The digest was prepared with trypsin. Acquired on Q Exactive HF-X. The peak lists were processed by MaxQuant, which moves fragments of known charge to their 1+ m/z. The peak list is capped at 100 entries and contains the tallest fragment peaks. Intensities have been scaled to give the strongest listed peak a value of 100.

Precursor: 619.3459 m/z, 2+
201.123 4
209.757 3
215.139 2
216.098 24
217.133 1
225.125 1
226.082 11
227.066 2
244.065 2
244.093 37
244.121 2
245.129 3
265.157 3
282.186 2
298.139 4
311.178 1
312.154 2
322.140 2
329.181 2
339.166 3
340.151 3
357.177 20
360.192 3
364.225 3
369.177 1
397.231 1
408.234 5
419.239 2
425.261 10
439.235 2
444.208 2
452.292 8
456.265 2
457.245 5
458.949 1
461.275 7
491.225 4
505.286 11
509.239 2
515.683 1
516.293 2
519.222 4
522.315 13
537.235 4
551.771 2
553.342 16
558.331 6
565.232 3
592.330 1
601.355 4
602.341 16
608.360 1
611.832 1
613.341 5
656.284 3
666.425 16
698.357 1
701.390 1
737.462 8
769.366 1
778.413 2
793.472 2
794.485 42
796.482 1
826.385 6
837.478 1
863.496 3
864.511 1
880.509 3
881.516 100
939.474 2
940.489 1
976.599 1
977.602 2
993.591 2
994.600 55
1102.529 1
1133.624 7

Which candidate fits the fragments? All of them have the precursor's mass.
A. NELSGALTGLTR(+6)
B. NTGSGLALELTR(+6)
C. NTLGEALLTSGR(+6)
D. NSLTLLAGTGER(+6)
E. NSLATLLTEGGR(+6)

Option: A; peptide: NELSGALTGLTR(+6). Matched b and y ions by option: 11 for A, 2 for B, 2 for C, 0 for D and 0 for E.

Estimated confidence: confident, 99%
Matched peaks: int. LS = 201.123, int. LT = 215.139, a2 = 216.098, b2-H2O = 226.082, b2-NH3 = 227.066, b2 = 244.093, y2-NH3 = 265.157, y2 = 282.186, a3 = 329.181, b3-H2O = 339.166, b3-NH3 = 340.151, b3 = 357.177, b4 = 444.208, y4 = 452.292, y5 = 553.342, y6 = 666.425, y7 = 737.462, b8-NH3 = 769.366, y8 = 794.485, y9 = 881.516, b10-NH3 = 939.474, y10 = 994.600